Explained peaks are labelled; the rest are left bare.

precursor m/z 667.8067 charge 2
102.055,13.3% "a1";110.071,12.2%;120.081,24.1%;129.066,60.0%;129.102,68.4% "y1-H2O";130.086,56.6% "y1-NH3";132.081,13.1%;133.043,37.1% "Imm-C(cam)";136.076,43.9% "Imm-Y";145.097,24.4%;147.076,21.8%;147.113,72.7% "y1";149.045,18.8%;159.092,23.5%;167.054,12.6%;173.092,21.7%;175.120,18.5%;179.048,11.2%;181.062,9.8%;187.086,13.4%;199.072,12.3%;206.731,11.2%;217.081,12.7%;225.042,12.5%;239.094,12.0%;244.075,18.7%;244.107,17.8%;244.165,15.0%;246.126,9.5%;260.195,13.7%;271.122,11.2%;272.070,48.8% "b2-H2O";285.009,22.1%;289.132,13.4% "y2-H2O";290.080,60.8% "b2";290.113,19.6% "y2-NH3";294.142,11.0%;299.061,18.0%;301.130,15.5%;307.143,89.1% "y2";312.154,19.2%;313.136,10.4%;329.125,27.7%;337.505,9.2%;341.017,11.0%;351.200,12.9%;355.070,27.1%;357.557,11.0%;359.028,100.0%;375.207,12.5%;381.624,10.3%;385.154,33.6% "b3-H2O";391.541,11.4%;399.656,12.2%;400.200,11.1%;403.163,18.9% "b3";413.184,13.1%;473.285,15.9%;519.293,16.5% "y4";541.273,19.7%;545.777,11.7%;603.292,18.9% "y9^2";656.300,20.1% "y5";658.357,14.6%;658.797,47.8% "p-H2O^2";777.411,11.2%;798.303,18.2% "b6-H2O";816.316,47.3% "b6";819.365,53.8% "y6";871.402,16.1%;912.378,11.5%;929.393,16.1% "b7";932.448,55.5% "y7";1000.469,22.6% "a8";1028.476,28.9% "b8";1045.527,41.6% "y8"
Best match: EC[Carbamidomethyl]LLYDLVC[Carbamidomethyl]K with a sodium ion in place of a proton (+21.982 Da); the site is not settled, 0.90

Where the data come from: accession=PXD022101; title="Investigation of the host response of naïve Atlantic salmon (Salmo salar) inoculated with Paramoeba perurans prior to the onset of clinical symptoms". Sample organism: Salmo salar. Naive Atlantic salmon were challenged with the amoeba Paramoeba perurans, the cause of amoebic gill disease, and gill and serum were sampled from unchallenged controls and at 2, 3, 4, 7, 9, 11 and 14 days post-inoculation (four fish per timepoint). Label-free proteomics compared each timepoint with naive controls to characterise the early host immune response. This deposit holds serum runs only. Serum diluted in Tris/SDS buffer, reduced with DTT, FASP clean-up, iodoacetamide alkylation, trypsin digestion, C18 StageTip desalting; 60 min C18 nanoLC gradient, Q Exactive data-dependent top-12 HCD, label-free. Sample conditions: material: blood serum. Enzyme: trypsin. Mass spectrometer Q Exactive, fragmentation HCD.